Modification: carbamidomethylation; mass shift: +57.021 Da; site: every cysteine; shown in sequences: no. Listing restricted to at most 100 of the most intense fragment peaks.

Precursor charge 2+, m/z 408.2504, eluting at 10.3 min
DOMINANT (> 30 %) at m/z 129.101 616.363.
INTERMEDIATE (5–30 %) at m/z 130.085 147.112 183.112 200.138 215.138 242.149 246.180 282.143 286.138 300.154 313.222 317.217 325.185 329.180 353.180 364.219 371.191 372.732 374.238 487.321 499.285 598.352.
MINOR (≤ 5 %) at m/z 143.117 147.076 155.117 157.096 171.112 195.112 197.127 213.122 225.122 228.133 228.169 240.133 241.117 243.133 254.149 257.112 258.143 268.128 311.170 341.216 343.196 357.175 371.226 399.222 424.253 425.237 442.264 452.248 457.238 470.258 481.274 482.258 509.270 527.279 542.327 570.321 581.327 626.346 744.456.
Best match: AKEIGAVK
Estimated probability: 0.99
Elemental formula: C36H66N10O11
Precursor mass error: -6.1 ppm
Intensity explained: 84%
Cleavages seen: 7 of 7
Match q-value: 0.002
Protein: Ras-related C3 botulinum toxin substrate 1 (Rac1, P63001)
Species: Mus musculus
Measured neutral mass: 814.486 Da
Stretches of unproven order: none
Peak identities:
m/z 129.10: y1-H2O
m/z 130.09: y1-NH3
m/z 143.12: IG-CO internal
m/z 147.11: y1
m/z 171.11: IG internal
m/z 183.11: b2-NH3
m/z 200.14: b2
m/z 213.12: b4-NH3(2+)
m/z 215.14: EI-CO internal
m/z 225.12: EI-H2O internal
m/z 228.13: GAV internal
m/z 228.17: y2-H2O
m/z 240.13: KE-H2O internal
m/z 242.15: IGA internal
m/z 243.13: EI internal
m/z 246.18: y2
m/z 258.14: KE internal
m/z 282.14: EIG-H2O internal
m/z 300.15: EIG internal
m/z 311.17: b3-H2O
m/z 317.22: y3
m/z 329.18: b3
m/z 341.22: IGAV internal
m/z 364.22: y7-NH3(2+)
m/z 371.19: EIGA internal
m/z 371.23: KEI internal
m/z 372.73: y7(2+)
m/z 374.24: y4
m/z 424.25: b4-H2O
m/z 425.24: b4-NH3
m/z 442.26: b4
m/z 481.27: b5-H2O
m/z 482.26: b5-NH3
m/z 487.32: y5
m/z 499.29: b5
m/z 542.33: a6
m/z 570.32: b6
m/z 598.35: y6-H2O
m/z 616.36: y6
m/z 744.46: y7

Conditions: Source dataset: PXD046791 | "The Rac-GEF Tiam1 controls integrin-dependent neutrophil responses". The specimen is from Mus musculus. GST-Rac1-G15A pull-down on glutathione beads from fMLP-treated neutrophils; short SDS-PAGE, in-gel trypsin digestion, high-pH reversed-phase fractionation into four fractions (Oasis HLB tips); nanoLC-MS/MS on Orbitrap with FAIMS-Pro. Sample details: material: neutrophils; treatment: fMLP; bait GST-Rac1-G15A; extract: GST-Rac1-G15A pull-down, high-pH reversed-phase fractions. For digestion, trypsin was used. How were the spectra acquired? On Orbitrap Fusion Lumos, using HCD.